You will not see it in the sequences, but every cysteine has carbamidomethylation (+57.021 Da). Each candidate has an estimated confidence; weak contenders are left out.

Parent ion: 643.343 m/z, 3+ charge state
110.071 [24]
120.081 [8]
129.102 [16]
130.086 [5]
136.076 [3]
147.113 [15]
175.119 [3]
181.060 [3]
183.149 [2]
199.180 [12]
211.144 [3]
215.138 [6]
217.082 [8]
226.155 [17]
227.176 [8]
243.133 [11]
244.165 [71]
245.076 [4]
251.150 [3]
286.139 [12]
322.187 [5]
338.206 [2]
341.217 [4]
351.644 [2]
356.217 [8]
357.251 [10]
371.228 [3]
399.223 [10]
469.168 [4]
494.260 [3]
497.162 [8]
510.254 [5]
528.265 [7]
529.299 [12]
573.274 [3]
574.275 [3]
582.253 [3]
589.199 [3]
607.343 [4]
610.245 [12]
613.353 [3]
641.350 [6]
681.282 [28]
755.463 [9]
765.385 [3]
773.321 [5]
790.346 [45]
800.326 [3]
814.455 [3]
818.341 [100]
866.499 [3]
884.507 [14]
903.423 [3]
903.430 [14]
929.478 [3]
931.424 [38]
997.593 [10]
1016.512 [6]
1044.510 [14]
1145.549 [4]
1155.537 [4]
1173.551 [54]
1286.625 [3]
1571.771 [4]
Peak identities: 147.113 y1 +K; 244.165 y2 +P; 357.251 y3 +I; 529.299 y5 +GD; 755.463 y7 +LL; 884.507 y8 +E; 997.593 y9 +I; 245.076 b2 +DE; 497.162 b4 +DH; 610.245 b5 +L; 681.282 b6 +A; 818.341 b7 +H; 931.424 b8 +I; 1044.510 b9 +I; 1173.551 b10 +E; 1286.625 b11 +L; 1571.771 b14 +LGD; 129.102 y1-H2O; 130.086 y1-NH3; 226.155 y2-H2O; 866.499 y8-H2O; 800.326 b7-H2O; 1155.537 b10-H2O; 217.082 a2; 469.168 a4; 582.253 a5; 790.346 a7; 903.430 a8; 1016.512 a9; 1145.549 a10; 183.149 int IP-CO; 199.180 int II-CO; 211.144 int IP; 215.138 int IE-CO; 227.176 int II; 243.133 int IE; 251.150 int HL; 286.139 int LGD; 322.187 int HLA; 338.206 int IIE-H2O; 356.217 int IIE; 399.223 int LLGD; 110.071 imm. H
Best match: DEDHLAHIIELLGDIPK, 0.99
PTMs: none; Monoisotopic mass: 1927.0051 Da; Explained intensity: 89%; Bond coverage: 13 of 16; Precursor neutral mass: 1927.007 Da

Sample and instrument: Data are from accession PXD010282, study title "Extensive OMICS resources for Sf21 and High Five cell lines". The study's record names Spodoptera frugiperda and Trichoplusia ni. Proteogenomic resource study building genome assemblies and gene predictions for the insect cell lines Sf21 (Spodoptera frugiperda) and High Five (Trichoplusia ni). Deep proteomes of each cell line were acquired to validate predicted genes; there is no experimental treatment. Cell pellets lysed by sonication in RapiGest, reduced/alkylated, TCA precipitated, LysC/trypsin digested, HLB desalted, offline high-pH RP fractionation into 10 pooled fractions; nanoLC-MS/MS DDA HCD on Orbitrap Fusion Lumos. Sample details: strain: Sf21; material: cells; extract: tryptic peptides, high pH reversed-phase prefractionated; method: MaxQuant Andromeda peak list, HCD FTMS. The protein sample was treated with trypsin for digestion. Charge deconvolution was applied to those fragments whose charge was readable.